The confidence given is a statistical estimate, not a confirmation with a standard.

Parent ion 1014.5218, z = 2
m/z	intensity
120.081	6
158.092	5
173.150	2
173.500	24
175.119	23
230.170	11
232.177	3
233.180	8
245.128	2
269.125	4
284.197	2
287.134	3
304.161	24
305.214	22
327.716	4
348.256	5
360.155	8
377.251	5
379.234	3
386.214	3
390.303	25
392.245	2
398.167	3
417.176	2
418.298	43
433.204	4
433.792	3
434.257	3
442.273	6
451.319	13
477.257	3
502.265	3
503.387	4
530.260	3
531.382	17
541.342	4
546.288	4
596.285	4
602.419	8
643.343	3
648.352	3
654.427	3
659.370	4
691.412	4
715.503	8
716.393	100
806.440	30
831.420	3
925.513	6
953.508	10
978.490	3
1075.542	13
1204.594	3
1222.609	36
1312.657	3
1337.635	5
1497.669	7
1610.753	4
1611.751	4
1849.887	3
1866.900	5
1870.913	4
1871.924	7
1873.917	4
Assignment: (+304.21)-LIC(+57.02)DFPFDGLLEER
Chance of being right: 0.99
Alternative assignments: none found
Theoretical neutral mass: 2027.0359 Da; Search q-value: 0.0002
Fragment ions: 175.119 (y1), 304.161 (y2), 433.204 (y3), 546.288 (y4), 659.370 (y5), 716.393 (y6), 831.420 (y7), 978.490 (y8), 1075.542 (y9), 1222.609 (y10), 1337.635 (y11), 1497.669 (y12), 1610.753 (y13), 418.298 (b1), 531.382 (b2), 691.412 (b3), 806.440 (b4), 953.508 (b5), 1312.657 (b8), 158.092 (y1-17), 287.134 (y2-17), 1204.594 (y10-18), 390.303 (a1), 503.387 (a2), 925.513 (a5), 245.128 (int. FP), 284.197 (int. GLL), 360.155 (int. DFP), 417.176 (int. PFDG), 530.260 (int. PFDGL), 643.343 (int. PFDGLL), 120.081 (imm(F)), 305.214 (intact tag), 1611.751 (y13 iso1)

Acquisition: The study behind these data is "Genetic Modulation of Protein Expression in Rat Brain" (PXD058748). The material is from Rattus norvegicus. The sample: material: whole brain. Digestion was done with trypsin. The mass spectrometer used was Orbitrap Fusion, with HCD as the fragmentation method.